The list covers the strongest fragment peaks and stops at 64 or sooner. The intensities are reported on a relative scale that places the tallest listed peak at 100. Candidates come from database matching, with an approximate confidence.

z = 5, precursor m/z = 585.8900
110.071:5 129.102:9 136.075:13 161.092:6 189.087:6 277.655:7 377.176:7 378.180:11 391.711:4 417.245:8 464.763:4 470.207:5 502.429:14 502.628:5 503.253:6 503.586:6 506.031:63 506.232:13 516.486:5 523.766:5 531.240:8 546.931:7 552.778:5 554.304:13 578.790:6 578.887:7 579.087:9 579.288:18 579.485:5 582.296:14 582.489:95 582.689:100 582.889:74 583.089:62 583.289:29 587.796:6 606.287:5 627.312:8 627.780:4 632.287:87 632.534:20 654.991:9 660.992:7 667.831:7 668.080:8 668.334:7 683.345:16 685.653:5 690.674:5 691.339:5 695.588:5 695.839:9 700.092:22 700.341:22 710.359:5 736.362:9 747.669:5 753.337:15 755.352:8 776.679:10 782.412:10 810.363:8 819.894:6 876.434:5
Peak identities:
417.245	y3 +IER
554.304	y4 +H
277.655	y4 2+
683.345	y5 +E
782.412	y6 +V
391.711	y6 2+
523.766	y8 2+ +TY
587.796	y9 2+ +Q
690.674	y16 3+
736.362	y17 3+ +H
606.287	b5
503.253	b12 3+
819.894	b13 2+ +M
546.931	b13 3+
876.434	b14 2+ +I
627.312	b15 3+ +Q
660.992	b16 3+ +T
578.790	y9-H2O 2+
579.288	y9-NH3 2+
582.296	prec-H2O 5+
582.489	prec-NH3 5+
110.071	imm(H)
136.075	imm(Y)
503.586	b12 3+ iso1
582.689	prec-NH3 5+ iso1
582.889	prec-NH3 5+ iso2
583.089	prec-NH3 5+ iso3
Candidates, best first:
1) KEYNALHQRHTEMIQTYVEHIER | confident, 99%
Intensity explained: 52%

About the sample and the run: Species: Homo sapiens. Proteolysis was carried out with trypsin. The peptide ions were fragmented by HCD.